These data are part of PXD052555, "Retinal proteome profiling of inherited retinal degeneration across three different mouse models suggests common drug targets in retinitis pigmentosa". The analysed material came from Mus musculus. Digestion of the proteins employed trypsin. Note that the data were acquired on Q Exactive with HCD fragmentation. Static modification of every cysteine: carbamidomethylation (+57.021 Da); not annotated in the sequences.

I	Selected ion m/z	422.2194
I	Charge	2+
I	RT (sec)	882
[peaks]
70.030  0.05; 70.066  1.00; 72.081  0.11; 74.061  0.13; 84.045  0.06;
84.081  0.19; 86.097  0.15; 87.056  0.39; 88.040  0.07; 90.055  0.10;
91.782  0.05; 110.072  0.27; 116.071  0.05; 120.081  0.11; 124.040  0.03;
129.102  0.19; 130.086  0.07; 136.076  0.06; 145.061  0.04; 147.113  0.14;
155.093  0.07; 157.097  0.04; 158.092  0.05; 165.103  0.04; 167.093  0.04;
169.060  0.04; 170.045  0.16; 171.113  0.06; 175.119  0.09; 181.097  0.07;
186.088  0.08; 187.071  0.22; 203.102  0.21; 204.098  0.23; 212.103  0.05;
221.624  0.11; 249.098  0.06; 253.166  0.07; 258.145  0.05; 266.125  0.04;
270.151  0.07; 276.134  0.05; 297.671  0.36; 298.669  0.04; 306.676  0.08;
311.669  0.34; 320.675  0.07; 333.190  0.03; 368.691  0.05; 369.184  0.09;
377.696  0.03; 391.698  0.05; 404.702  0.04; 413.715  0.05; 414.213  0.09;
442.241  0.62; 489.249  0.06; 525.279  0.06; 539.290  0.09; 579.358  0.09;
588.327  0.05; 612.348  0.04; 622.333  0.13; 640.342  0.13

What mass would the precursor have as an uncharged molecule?
From (m/z − 1.00728) × 2 we get 842.424 Da.

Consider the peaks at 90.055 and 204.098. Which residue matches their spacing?
The two peaks differ by 114.043; this matches asparagine (N), residue mass 114.043.

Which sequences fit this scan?
LRGDPTNA
Reliability: very high, 98%
Could also be: n/a

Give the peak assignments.
70.066: immonium P, 74.061: immonium T, 86.097: immonium L/I, 87.056: immonium N, 88.040: immonium D, 90.055: y1, 186.088: y2-18, 187.071: y2-17, 204.098: y2, 221.624: b4^2, 253.166: b2-17, 270.151: b5^2, 311.669: b6-18^2, 320.675: b6^2, 368.691: b7-18^2, 369.184: b7-17^2, 377.696: b7^2, 442.241: b4, 539.290: b5, 612.348: a6, 622.333: b6-18, 640.342: b6

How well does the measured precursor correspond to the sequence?
Since the calculated m/z is 422.2196, the error works out to -0.5 ppm.

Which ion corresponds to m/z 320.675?
The peak at m/z 320.675 is assigned to b6^2, which represents the first 6 residues (LRGDPT), charge 2+.